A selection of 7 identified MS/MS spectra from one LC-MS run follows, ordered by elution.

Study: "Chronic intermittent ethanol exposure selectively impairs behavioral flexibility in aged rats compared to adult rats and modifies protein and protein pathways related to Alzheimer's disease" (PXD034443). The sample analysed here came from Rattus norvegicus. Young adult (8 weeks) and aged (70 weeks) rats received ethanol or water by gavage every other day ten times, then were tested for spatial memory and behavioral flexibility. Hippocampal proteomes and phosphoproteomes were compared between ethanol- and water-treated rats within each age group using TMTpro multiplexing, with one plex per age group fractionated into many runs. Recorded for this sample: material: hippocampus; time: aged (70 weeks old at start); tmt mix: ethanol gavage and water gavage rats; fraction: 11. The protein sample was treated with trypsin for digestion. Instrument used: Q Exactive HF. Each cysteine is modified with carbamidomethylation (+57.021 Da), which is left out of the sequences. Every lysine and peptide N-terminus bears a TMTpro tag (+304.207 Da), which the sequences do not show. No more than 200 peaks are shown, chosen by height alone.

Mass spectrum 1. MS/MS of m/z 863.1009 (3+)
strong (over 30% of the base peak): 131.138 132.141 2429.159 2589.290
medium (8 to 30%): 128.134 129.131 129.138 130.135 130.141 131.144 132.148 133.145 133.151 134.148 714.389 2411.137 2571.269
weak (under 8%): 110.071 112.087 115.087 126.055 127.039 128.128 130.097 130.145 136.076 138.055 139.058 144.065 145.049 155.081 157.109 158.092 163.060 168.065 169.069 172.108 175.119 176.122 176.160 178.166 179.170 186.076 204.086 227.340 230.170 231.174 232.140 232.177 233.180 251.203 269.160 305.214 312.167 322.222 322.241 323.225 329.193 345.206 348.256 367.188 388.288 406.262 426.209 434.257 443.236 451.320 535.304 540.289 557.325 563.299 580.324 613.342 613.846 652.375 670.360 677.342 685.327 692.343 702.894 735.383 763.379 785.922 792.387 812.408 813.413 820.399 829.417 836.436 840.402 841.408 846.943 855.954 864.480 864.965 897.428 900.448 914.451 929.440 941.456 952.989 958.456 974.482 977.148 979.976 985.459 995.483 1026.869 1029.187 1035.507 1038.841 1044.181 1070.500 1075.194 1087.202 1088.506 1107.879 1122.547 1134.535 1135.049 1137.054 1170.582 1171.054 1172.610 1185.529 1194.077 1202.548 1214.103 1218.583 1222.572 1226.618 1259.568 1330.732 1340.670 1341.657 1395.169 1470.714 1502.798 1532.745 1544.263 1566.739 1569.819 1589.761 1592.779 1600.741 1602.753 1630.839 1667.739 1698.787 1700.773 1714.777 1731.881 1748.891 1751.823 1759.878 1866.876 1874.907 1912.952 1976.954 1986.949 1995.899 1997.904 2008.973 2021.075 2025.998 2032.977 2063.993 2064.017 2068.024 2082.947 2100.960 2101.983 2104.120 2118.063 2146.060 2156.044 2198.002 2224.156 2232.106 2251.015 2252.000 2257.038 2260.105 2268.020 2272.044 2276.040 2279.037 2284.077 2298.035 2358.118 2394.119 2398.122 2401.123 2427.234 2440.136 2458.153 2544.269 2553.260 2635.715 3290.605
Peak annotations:
175.119,y1+
232.140,y2+
329.193,y3+
443.236,y4+
613.342,y6+
714.389,y7+
829.417,y8+
958.456,y9+
434.257,b1+
563.299,b2+
677.342,b3+
840.402,b4+
897.428,b5+
157.109,y1-H2O+
158.092,y1-NH3+
312.167,y3-NH3+
426.209,y4-NH3+
406.262,a1+
535.304,a2+
812.408,a4+
112.087,Imm-R-NH3
136.076,Imm-Y
305.214,intact tag
128.128,reporter
128.134,reporter
129.131,reporter
129.138,reporter
130.135,reporter
130.141,reporter
130.145,reporter
131.138,reporter
131.144,reporter
132.141,reporter
132.148,reporter
133.145,reporter
133.151,reporter
134.148,reporter
176.122,y1+ M+1
813.413,a4+ M+1
Candidate peptides: {"EENYGKGNEEDTGLNPGR": "90%"}
Calculated mass: 2586.2807 Da
Cleavages seen: 13 of 17
Protein match: Receptor-type tyrosine-protein phosphatase zeta (Ptprz1, Q62656)
Position in protein: 430-447
Species: Rattus norvegicus

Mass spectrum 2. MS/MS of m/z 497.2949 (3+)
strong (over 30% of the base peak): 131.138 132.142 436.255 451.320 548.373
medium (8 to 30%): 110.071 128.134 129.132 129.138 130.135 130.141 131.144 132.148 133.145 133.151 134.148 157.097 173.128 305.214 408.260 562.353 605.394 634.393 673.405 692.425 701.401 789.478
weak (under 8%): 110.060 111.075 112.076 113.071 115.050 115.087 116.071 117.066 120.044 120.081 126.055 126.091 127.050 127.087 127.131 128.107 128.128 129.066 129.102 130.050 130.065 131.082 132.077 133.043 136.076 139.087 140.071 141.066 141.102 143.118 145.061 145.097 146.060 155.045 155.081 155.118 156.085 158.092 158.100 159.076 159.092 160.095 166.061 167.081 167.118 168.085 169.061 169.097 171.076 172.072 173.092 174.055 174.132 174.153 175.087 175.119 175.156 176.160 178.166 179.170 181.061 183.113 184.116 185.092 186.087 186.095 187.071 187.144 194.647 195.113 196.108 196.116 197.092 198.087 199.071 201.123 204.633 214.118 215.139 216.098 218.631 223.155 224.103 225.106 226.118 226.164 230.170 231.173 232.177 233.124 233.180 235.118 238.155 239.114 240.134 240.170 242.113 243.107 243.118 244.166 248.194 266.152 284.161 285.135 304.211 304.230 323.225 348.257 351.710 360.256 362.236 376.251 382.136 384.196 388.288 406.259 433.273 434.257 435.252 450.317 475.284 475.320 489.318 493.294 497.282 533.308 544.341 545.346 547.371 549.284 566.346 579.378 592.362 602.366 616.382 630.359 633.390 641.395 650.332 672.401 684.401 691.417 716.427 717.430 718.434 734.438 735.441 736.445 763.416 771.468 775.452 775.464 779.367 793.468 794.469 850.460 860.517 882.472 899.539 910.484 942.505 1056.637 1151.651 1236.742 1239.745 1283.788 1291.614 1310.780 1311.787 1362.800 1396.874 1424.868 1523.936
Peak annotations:
451.320,y1+
226.164,y1++
548.373,y2+
605.394,y3+
692.425,y4+
789.478,y5+
860.517,y6+
436.255,b1+
533.308,b2+
630.359,b3+
701.401,b4+
942.505,b7+
771.468,y5-H2O+
408.260,a1+
602.366,a3+
673.405,a4+
117.066,SG-CO internal
127.050,SG-H2O internal
127.087,GP-CO internal
141.102,PA-CO internal
145.061,SG internal
155.081,GP internal
157.097,PS-CO internal
167.081,PS-H2O internal
167.118,PP-CO internal
169.097,PA internal
185.092,PS internal
195.113,PP internal
224.103,PSG-H2O internal
242.113,PSG internal
266.152,PPA internal
305.214,intact tag
127.131,reporter
128.128,reporter
128.134,reporter
129.132,reporter
129.138,reporter
130.135,reporter
130.141,reporter
131.138,reporter
131.144,reporter
132.142,reporter
132.148,reporter
133.145,reporter
133.151,reporter
134.148,reporter
156.085,GP internal M+1
158.100,PS-CO internal M+1
168.085,PS-H2O internal M+1
186.095,PS internal M+1
196.116,PP internal M+1
225.106,PSG-H2O internal M+1
243.118,PSG internal M+1
Candidate peptides: {"MPPAPSGPK": "99%"}
Calculated mass: 1488.8620 Da
Cleavages seen: 8 of 8
Protein match: Protein piccolo (Pclo, Q9JKS6)
Position in protein: 1076-1084
Species: Rattus norvegicus

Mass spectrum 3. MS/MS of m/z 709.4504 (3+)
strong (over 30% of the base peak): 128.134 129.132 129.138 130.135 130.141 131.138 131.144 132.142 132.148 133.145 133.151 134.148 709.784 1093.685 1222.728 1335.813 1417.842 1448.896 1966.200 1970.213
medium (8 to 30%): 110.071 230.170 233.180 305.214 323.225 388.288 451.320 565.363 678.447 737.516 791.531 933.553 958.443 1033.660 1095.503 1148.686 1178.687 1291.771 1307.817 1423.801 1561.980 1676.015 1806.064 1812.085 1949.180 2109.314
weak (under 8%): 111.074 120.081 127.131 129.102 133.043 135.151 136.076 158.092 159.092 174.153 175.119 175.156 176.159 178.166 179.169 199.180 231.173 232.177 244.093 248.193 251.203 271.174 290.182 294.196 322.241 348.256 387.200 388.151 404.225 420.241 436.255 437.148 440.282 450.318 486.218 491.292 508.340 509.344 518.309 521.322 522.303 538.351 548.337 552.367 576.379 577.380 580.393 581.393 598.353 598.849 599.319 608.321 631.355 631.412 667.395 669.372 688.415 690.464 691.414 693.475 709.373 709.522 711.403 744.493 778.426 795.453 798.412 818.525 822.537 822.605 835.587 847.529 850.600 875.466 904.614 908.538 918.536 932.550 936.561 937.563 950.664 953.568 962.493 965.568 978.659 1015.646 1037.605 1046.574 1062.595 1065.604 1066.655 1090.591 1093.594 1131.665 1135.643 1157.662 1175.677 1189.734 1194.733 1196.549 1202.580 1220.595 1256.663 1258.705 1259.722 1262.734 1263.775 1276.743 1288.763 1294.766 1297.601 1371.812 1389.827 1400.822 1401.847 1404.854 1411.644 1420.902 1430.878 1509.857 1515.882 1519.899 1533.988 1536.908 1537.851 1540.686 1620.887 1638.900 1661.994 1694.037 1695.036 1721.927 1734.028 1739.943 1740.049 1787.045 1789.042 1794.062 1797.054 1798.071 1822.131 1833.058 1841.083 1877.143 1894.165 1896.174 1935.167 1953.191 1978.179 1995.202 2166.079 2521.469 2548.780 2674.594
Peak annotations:
451.320,y1+
565.363,y2+
678.447,y3+
791.531,y4+
904.614,y5+
1033.660,y6+
1148.686,y7+
1276.743,y8+
1389.827,y9+
737.516,b1+
850.600,b2+
978.659,b3+
1093.685,b4+
1222.728,b5+
1335.813,b6+
1448.896,b7+
1561.980,b8+
1676.015,b9+
548.337,y2-NH3+
1015.646,y6-H2O+
1131.665,y7-NH3+
1259.722,y8-NH3+
1371.812,y9-H2O+
1430.878,b7-H2O+
822.605,a2+
950.664,a3+
1194.733,a5+
1307.817,a6+
1420.902,a7+
1533.988,a8+
486.218,LQDE internal
305.214,intact tag
127.131,reporter
128.134,reporter
129.132,reporter
129.138,reporter
130.135,reporter
130.141,reporter
131.138,reporter
131.144,reporter
132.142,reporter
132.148,reporter
133.145,reporter
133.151,reporter
134.148,reporter
135.151,reporter
Candidate peptides: {"KLQDELLLNK": "99%"}
Calculated mass: 2125.3292 Da
Cleavages seen: 9 of 9

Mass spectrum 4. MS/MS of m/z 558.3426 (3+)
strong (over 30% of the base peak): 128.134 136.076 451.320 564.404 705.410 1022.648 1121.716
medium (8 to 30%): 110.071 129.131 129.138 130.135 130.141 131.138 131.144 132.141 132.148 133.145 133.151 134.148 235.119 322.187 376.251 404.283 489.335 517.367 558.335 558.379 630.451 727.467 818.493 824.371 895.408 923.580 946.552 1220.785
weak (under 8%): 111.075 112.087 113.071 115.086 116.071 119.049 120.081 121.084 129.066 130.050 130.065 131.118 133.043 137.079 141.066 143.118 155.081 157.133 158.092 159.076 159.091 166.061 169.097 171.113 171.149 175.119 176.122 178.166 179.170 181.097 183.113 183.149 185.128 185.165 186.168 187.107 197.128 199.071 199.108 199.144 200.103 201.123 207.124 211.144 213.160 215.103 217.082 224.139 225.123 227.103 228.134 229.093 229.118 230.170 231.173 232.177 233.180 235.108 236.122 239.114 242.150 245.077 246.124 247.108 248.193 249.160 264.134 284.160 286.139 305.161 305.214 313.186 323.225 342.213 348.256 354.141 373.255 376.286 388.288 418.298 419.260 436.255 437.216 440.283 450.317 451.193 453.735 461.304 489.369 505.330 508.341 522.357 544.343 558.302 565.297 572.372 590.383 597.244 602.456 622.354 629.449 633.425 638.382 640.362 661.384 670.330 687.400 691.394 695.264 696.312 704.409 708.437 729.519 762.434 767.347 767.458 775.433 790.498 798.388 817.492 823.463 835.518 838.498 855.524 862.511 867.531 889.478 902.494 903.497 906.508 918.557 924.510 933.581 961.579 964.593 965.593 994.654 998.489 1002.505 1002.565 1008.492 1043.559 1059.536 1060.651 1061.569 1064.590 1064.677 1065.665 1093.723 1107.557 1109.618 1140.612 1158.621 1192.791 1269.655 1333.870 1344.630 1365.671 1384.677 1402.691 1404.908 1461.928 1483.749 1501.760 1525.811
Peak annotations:
451.320,y1+
564.404,y2+
727.467,y3+
855.524,y4+
376.251,b1+
489.335,b2+
590.383,b3+
705.410,b4+
818.493,b5+
946.552,b6+
1109.618,b7+
838.498,y4-NH3+
572.372,b3-H2O+
687.400,b4-H2O+
348.256,a1+
790.498,a5+
918.557,a6+
199.071,TD-H2O internal
201.123,DL-CO internal
217.082,TD internal
229.118,DL internal
242.150,LQ internal
136.076,Imm-Y
305.214,intact tag
128.134,reporter
129.131,reporter
129.138,reporter
130.135,reporter
130.141,reporter
131.138,reporter
131.144,reporter
132.141,reporter
132.148,reporter
133.145,reporter
133.151,reporter
134.148,reporter
137.079,Imm-Y M+1
Candidate peptides: {"ALTDLQYIK": "99%"}
Calculated mass: 1672.0057 Da
Cleavages seen: 8 of 8
Protein match: Metal transporter CNNM4 (Cnnm4, P0C588)
Position in protein: 699-707
Species: Rattus norvegicus

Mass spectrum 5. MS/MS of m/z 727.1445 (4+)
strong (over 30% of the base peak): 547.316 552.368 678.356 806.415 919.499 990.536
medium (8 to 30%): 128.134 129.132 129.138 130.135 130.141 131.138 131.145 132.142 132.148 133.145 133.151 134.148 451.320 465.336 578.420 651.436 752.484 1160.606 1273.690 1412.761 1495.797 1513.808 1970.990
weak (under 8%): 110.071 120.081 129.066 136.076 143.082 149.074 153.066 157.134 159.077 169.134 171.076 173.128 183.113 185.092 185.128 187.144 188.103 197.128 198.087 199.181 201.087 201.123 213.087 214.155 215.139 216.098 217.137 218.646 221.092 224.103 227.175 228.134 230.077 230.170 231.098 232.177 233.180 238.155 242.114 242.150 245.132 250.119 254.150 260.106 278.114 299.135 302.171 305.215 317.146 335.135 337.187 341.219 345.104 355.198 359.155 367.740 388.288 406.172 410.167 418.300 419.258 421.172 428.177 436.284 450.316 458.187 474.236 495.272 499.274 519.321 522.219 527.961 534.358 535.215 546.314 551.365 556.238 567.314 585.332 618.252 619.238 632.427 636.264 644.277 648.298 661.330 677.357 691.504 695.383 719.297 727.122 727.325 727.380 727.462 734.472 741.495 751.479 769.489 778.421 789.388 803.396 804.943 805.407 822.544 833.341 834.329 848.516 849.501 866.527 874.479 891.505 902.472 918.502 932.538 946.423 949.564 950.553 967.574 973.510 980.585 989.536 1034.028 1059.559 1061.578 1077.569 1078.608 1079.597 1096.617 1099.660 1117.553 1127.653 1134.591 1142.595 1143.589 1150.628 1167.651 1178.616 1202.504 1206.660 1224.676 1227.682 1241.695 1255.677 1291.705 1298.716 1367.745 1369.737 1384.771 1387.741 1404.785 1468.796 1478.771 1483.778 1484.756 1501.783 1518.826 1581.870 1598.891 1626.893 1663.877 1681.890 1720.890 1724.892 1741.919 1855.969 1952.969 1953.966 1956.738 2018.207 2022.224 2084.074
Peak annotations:
451.320,y1+
552.368,y2+
651.436,y3+
752.484,y4+
866.527,y5+
967.574,y6+
1096.617,y7+
1167.651,y8+
1224.676,y9+
1387.741,y10+
1501.783,y11+
419.258,b1+
547.316,b2+
678.356,b3+
806.415,b4+
919.499,b5+
990.536,b6+
1077.569,b7+
1178.616,b8+
1291.705,b9+
1404.785,b10+
1518.826,b11+
1681.890,b12+
534.358,y2-H2O+
734.472,y4-H2O+
367.740,y4-H2O++
848.516,y5-H2O+
849.501,y5-NH3+
949.564,y6-H2O+
950.553,y6-NH3+
1078.608,y7-H2O+
1079.597,y7-NH3+
1150.628,y8-NH3+
1206.660,y9-H2O+
1369.737,y10-H2O+
1483.778,y11-H2O+
1484.756,y11-NH3+
661.330,b3-NH3+
789.388,b4-NH3+
902.472,b5-NH3+
973.510,b6-NH3+
1059.559,b7-H2O+
1160.606,b8-H2O+
1273.690,b9-H2O+
1663.877,b12-H2O+
1720.890,b13-H2O+
519.321,a2+
778.421,a4+
891.505,a5+
129.066,GA internal
157.134,IA-CO internal
159.077,AS internal
173.128,TV-CO internal
183.113,TV-H2O internal
185.128,IA internal
187.144,TL-CO internal
188.103,TN-CO internal
197.128,TL-H2O internal
198.087,TN-H2O internal
199.181,LL-CO internal
201.087,AE internal
201.123,TV internal
213.087,ET-H2O internal
214.155,QI-CO internal
215.139,TL internal
216.098,TN internal
221.092,YG internal
227.175,LL internal
228.134,LN internal
231.098,ET internal
242.150,QI internal
250.119,NY-CO internal
260.106,QM internal
278.114,NY internal
299.135,TNT-H2O internal
302.171,STL internal
317.146,TNT internal
335.135,NYG internal
341.219,LLN internal
359.155,GAET internal
406.172,NYGA internal
421.172,YGAE internal
136.076,Imm-Y
305.215,intact tag
128.134,reporter
129.132,reporter
129.138,reporter
130.135,reporter
130.141,reporter
131.138,reporter
131.145,reporter
132.142,reporter
132.148,reporter
133.145,reporter
133.151,reporter
134.148,reporter
Candidate peptides: {"NQMQIASTLLNYGAETNTVTK": "99%"}
Calculated mass: 2904.5512 Da
Cleavages seen: 20 of 20

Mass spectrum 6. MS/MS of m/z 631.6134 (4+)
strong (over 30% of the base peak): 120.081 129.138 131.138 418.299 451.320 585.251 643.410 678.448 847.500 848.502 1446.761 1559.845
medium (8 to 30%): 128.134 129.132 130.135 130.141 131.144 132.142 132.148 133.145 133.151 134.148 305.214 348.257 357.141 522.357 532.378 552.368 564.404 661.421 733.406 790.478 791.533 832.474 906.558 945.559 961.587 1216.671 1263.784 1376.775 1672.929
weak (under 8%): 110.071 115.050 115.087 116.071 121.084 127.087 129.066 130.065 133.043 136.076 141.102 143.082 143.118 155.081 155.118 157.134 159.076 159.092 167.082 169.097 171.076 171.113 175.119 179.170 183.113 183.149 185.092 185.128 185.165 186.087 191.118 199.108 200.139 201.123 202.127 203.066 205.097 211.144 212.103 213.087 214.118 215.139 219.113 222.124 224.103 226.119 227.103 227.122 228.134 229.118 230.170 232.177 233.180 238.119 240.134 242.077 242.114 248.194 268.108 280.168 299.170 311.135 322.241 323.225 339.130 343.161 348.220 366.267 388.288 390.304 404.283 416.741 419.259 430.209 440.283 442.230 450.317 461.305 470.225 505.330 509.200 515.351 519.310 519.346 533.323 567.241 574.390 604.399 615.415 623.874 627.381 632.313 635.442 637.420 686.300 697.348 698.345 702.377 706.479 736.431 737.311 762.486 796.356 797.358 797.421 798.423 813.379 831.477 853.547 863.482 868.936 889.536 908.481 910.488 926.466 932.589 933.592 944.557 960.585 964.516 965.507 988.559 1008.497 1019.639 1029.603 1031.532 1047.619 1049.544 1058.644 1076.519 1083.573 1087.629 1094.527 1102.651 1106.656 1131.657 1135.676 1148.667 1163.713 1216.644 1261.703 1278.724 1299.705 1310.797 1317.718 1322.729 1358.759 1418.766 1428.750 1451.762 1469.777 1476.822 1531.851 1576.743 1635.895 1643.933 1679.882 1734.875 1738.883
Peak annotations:
451.320,y1+
564.404,y2+
678.448,y3+
791.533,y4+
906.558,y5+
1019.639,y6+
1278.724,y9+
1476.822,y11+
418.299,b1+
515.351,b2+
643.410,b3+
790.478,b4+
847.500,b5+
960.585,b6+
1047.619,b7+
1148.667,b8+
661.421,y3-NH3+
889.536,y5-NH3+
1261.703,y9-NH3+
1358.759,y10-NH3+
1029.603,b7-H2O+
390.304,a1+
615.415,a3+
762.486,a4+
932.589,a6+
127.087,PG-CO internal
143.118,GI-CO internal
155.081,PG internal
171.113,GI internal
183.113,IS-H2O internal
199.108,TP internal
200.139,IN-CO internal
201.123,IS internal
203.066,SD internal
205.097,FG internal
224.103,PGS-H2O internal
226.119,PQ internal
228.134,IN internal
229.118,DL internal
242.114,PGS internal
343.161,DIN internal
357.141,PGSD internal
430.209,PQFG internal
470.225,PGSDL internal
585.251,PGSDLD internal
120.081,Imm-F
305.214,intact tag
128.134,reporter
129.132,reporter
129.138,reporter
130.135,reporter
130.141,reporter
131.138,reporter
131.144,reporter
132.142,reporter
132.148,reporter
133.145,reporter
133.151,reporter
134.148,reporter
121.084,Imm-F M+1
202.127,IS internal M+1
227.122,PQ internal M+1
848.502,b5+ M+1
Candidate peptides: {"LPQFGISTPGSDLDINIK": "99%"}
Calculated mass: 2522.4241 Da
Cleavages seen: 15 of 17
Protein match: AHNAK nucleoprotein (Ahnak, A0ABK0LFP9)
Position in protein: 5210-5227
Species: Rattus norvegicus

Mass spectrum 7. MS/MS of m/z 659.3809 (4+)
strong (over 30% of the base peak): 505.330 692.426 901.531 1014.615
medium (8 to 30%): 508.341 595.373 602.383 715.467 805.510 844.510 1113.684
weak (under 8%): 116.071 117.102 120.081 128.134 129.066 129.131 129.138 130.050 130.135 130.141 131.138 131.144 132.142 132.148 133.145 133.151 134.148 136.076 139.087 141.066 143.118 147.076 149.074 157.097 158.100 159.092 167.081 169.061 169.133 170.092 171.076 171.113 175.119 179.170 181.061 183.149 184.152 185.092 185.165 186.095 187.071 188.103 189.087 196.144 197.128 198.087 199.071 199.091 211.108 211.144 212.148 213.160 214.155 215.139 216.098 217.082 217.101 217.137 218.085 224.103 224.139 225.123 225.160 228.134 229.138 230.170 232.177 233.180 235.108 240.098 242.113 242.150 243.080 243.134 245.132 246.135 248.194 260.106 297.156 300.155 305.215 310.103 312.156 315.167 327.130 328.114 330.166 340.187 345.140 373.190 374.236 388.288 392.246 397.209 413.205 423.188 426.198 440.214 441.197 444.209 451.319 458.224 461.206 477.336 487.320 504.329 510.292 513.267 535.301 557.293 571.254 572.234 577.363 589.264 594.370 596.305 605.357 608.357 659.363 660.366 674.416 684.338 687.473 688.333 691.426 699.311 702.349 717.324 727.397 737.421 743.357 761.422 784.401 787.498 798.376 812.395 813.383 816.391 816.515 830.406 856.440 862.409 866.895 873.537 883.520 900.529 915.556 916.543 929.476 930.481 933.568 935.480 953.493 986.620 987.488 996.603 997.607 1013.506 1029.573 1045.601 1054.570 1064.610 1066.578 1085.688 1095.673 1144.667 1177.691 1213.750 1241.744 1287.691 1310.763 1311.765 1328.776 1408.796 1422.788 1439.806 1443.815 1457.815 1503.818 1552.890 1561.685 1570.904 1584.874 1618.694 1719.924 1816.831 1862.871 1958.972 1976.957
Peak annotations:
451.319,y1+
508.341,y2+
595.373,y3+
692.426,y4+
805.510,y5+
933.568,y6+
1064.610,y7+
1177.691,y8+
761.422,y11++
392.246,b1+
505.330,b2+
602.383,b3+
715.467,b4+
844.510,b5+
901.531,b6+
1014.615,b7+
1113.684,b8+
1241.744,b9+
1328.776,b10+
1457.815,b11+
1570.904,b12+
577.363,y3-H2O+
674.416,y4-H2O+
787.498,y5-H2O+
915.556,y6-H2O+
916.543,y6-NH3+
1503.818,y11-H2O+
487.320,b2-H2O+
883.520,b6-H2O+
996.603,b7-H2O+
1095.673,b8-H2O+
1310.763,b10-H2O+
1439.806,b11-H2O+
1552.890,b12-H2O+
477.336,a2+
687.473,a4+
816.515,a5+
873.537,a6+
986.620,a7+
1085.688,a8+
1213.750,a9+
143.118,GL-CO internal
157.097,PS-CO internal
167.081,PS-H2O internal
169.061,EG-H2O internal
171.113,GL internal
183.149,IP-CO internal
185.092,PS internal
185.165,LV-CO internal
187.071,EG internal
188.103,QS-CO internal
189.087,SE-CO internal
198.087,QS-H2O internal
199.071,SE-H2O internal
211.144,IP internal
213.160,LV internal
214.155,QL-CO internal
215.139,LE-CO internal
216.098,QS internal
217.082,SE internal
217.137,LM-CO internal
224.103,PSG-H2O internal
225.123,LE-H2O internal
228.134,VQ internal
242.113,PSG internal
242.150,QL internal
243.134,LE internal
245.132,LM internal
260.106,MQ internal
297.156,VQS-H2O internal
300.155,LEG internal
312.156,SEL-H2O internal
315.167,VQS internal
327.130,QSE-H2O internal
330.166,SEL internal
340.187,PLE internal
345.140,QSE internal
373.190,LMQ internal
397.209,PLEG internal
444.209,VQSE internal
458.224,QSEL internal
461.206,SELM internal
510.292,PLEGL internal
305.215,intact tag
128.134,reporter
129.131,reporter
129.138,reporter
130.135,reporter
130.141,reporter
131.138,reporter
131.144,reporter
132.142,reporter
132.148,reporter
133.145,reporter
133.151,reporter
134.148,reporter
158.100,PS-CO internal M+1
184.152,IP-CO internal M+1
186.095,PS internal M+1
199.091,QS-H2O internal M+1
212.148,IP internal M+1
217.101,QS internal M+1
218.085,SE internal M+1
229.138,VQ internal M+1
246.135,LM internal M+1
997.607,b7-H2O+ M+1
1311.765,b10-H2O+ M+1
Candidate peptides: {"SIPLEGLVQSELMQLPSGK": "99%"}
Calculated mass: 2633.4959 Da
Cleavages seen: 18 of 18